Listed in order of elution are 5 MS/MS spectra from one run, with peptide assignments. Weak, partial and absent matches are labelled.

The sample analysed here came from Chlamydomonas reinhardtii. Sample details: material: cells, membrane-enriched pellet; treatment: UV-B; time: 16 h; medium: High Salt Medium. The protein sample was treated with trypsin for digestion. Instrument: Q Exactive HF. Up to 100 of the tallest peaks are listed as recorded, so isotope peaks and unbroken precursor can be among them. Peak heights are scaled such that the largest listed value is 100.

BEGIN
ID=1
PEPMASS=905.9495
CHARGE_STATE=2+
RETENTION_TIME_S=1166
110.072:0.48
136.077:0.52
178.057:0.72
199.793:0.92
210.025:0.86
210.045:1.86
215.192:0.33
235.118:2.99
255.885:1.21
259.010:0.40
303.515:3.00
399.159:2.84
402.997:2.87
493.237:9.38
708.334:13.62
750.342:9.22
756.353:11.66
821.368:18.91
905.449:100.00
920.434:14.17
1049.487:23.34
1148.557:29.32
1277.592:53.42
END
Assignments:
y5+: 493.237
y8+ +AAD: 750.342
y9+ +A: 821.368
y10+ +V: 920.434
y11+ +E: 1049.487
y12+ +V: 1148.557
y13+ +E: 1277.592
y15++ +PH: 756.353
internal PH: 235.118
imm H: 110.072
Rank 1: LVSPHEVEVAAADGSSSR - 0.90
Species: Chlamydomonas reinhardtii

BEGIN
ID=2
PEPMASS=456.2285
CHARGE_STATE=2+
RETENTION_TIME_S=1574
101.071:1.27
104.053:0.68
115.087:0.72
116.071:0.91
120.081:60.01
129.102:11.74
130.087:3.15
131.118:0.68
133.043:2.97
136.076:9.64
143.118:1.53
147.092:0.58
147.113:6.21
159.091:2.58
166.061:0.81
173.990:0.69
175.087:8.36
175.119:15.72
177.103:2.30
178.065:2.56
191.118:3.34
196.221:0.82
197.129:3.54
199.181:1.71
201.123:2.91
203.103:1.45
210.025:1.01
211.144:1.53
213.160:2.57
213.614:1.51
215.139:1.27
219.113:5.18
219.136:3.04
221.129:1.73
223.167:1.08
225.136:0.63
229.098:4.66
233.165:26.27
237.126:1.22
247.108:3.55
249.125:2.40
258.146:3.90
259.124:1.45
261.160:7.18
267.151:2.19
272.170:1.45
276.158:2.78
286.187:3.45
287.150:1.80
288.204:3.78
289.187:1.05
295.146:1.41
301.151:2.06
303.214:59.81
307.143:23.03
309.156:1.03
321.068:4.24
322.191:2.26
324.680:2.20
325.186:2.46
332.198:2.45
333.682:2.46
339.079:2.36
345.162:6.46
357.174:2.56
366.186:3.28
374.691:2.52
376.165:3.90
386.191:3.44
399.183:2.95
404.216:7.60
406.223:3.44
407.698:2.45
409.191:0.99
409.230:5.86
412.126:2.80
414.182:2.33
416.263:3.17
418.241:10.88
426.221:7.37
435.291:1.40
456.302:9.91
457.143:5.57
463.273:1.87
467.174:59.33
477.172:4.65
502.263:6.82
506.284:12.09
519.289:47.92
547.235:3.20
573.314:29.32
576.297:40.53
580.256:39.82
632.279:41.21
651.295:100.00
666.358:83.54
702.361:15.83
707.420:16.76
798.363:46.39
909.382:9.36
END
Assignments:
y1+ +K: 147.113
y2+ +C(+57.02): 307.143
y3+ +C(+57.02): 467.174
y4+ +L: 580.256
y5+ +A: 651.295
y6+ +F: 798.363
b2+ +LF: 261.160
b3+ +A: 332.198
y1-H2O+: 129.102
y1-NH3+: 130.087
a2+: 233.165
internal ALC(+57.02): 345.162
imm F: 120.081
imm C(cam): 133.043
Rank 1: LFALC(+57.02)C(+57.02)K - 0.99
Species: Chlamydomonas reinhardtii

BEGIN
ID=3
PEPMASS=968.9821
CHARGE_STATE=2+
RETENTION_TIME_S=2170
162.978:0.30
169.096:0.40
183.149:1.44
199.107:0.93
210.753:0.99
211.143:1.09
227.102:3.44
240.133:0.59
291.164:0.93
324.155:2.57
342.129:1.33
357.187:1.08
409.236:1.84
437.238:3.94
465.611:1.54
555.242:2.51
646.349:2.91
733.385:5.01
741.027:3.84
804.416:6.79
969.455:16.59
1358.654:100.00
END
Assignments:
y3+ +SGK: 291.164
y8+: 646.349
y9+ +S: 733.385
y10+ +A: 804.416
y16+: 1358.654
b3+ +AAP: 240.133
internal AP: 169.096
internal PI-CO: 183.149
internal PE-CO: 199.107
internal PI: 211.143
internal PE: 227.102
internal PEP: 324.155
internal PED: 342.129
internal PEPI: 437.238
internal PEDAAA: 555.242
Rank 1: AAPEPIPEDAAAASAAAAASGK - 0.60

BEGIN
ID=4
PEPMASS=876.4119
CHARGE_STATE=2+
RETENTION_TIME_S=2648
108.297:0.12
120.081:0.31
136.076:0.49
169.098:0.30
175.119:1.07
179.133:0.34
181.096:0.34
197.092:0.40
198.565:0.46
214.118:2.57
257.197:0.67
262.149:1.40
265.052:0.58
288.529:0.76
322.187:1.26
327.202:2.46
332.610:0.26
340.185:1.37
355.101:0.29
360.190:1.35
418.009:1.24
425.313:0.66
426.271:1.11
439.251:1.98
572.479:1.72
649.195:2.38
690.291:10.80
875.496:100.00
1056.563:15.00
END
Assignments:
y6+: 690.291
b2+ +VN: 214.118
b3+ +I: 327.202
b4+ +V: 426.271
b2-NH3+: 197.092
imm Y: 136.076
Rank 1: VNIVINYDMPESDDK - 0.90
Species: Chlamydomonas reinhardtii

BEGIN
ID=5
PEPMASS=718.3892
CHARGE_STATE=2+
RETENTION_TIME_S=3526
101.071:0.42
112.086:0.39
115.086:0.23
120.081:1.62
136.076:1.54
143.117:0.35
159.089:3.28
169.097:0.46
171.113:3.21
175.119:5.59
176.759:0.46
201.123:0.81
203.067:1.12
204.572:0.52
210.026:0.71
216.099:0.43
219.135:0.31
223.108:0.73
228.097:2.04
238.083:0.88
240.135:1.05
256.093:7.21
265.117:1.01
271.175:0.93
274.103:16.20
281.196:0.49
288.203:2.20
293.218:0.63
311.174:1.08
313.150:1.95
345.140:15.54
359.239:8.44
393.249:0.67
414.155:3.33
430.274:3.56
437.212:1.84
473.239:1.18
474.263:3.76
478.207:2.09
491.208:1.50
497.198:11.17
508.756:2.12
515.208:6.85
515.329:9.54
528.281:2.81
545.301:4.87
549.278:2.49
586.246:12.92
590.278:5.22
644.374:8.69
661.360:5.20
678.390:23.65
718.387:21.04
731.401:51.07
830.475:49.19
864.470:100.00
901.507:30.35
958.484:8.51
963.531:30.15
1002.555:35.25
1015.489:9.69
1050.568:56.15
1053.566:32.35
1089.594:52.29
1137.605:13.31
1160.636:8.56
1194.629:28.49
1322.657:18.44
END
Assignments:
y1+ +R: 175.119
y2+ +L: 288.203
y5+ +GAV: 515.329
y6+ +Y: 678.390
y7+ +W: 864.470
y8+ +V: 963.531
y9+ +S: 1050.568
y10+ +S: 1137.605
y11+ +G: 1194.629
b2+ +LG: 171.113
b6+: 473.239
y2-NH3+: 271.175
y6-NH3+: 661.360
a2+: 143.117
p++: 718.387
internal AGS: 216.099
internal WYGA: 478.207
imm R-NH3: 112.086
imm Y: 136.076
imm W: 159.089
Rank 1: LGAGSSVWYGAVLR - 0.98
Species: Chlamydomonas reinhardtii